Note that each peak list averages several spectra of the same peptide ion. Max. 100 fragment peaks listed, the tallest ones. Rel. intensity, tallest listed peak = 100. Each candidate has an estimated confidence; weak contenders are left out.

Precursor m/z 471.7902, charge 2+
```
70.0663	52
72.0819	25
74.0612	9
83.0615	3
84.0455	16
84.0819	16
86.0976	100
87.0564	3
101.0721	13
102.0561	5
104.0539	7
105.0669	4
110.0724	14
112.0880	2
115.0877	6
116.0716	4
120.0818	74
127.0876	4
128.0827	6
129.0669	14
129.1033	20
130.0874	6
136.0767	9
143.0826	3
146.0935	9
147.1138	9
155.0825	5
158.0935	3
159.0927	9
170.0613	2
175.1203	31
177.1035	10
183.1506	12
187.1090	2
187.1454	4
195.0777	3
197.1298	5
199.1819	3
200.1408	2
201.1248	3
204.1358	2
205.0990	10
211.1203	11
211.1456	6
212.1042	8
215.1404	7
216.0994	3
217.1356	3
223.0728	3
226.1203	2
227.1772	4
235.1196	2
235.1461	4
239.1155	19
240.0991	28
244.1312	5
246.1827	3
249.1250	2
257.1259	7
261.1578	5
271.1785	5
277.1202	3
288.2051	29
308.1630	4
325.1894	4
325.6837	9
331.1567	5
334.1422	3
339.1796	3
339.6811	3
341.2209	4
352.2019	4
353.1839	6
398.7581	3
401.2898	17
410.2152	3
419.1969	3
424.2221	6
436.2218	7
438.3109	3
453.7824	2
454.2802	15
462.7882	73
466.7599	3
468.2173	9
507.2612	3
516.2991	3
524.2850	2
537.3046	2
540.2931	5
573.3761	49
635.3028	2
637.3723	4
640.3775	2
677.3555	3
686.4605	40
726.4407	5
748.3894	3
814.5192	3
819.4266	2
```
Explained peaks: y1 +R (175.1203) | y2 +I (288.2051) | y3 +L (401.2898) | y5 +TA (573.3761) | y6 +L (686.4605) | y7 +Q (814.5192) | b2 +QQ (257.1259) | y1-NH3 (158.0935) | y2-NH3 (271.1785) | y7-H2O^2+ (398.7581) | b2-H2O (239.1155) | b2-NH3 (240.0991) | b3-H2O (352.2019) | b3-NH3 (353.1839) | b5-H2O (524.2850) | b6-H2O (637.3723) | a1 (101.0721) | prec-H2O^2+ (462.7882) | internal LT-CO (187.1454) | internal LT-H2O (197.1298) | internal LI-CO (199.1819) | internal LT (215.1404) | internal LI (227.1772) | imm(T) (74.0612) | imm(Q-NH3) (84.0455) | imm(L/I) (86.0976) | imm(R-NH3) (112.0880)
Candidate: QQLTALIR
How sure: confident
Modifications: none; Molecular formula: C41H75N13O12; Theoretical neutral mass: 941.5658 Da; Explained intensity: 48%; Protein: Ubiquinone biosynthesis accessory factor UbiJ (ubiJ, P0ADP7); Location: 85-92; Organism: Escherichia coli; Order not shown by the fragments: T4-A5

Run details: Sample: Escherichia coli. The fragments were produced by HCD.